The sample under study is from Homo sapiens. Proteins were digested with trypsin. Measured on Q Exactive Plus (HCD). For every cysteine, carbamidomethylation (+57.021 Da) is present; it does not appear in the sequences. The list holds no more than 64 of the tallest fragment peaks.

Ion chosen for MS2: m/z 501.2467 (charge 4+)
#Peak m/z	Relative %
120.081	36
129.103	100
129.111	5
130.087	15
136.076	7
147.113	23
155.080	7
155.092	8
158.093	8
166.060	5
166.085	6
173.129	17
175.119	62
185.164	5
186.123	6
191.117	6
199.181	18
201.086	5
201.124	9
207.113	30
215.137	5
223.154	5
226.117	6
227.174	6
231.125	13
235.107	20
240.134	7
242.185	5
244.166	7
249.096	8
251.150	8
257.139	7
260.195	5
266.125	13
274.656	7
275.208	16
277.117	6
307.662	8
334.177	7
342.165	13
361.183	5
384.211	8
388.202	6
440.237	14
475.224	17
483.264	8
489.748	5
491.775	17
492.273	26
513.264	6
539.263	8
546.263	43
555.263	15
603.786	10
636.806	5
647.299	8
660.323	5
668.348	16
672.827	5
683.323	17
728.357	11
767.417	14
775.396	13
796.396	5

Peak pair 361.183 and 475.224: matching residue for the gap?
Peak-to-peak difference 114.041; matches asparagine (N), residue mass 114.043.

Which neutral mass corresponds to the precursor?
In daltons, 2000.958, from (m/z − 1.00728) × 4.

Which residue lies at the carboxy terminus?
The residue is arginine (R).

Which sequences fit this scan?
HQKHQAFEAELHANADR [confident]

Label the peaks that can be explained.
175.119 -> y1; 546.263 -> y5; 120.081 -> imm F; 475.224 -> y4; 683.323 -> y6; 266.125 -> b2; 342.165 -> y6++; 603.786 -> b10++; 158.093 -> y1-NH3; 539.263 -> b9++; 249.096 -> b2-NH3; 257.139 -> b4-H2O++; 513.264 -> b4-H2O; 361.183 -> y3; 660.323 -> b11++; 636.806 -> y11++

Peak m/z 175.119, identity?
Assignment for m/z 175.119: y1, i.e. the last residue (R), charge 1+.

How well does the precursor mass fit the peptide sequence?
We calculate m/z 501.2464, so the error is +0.6 ppm.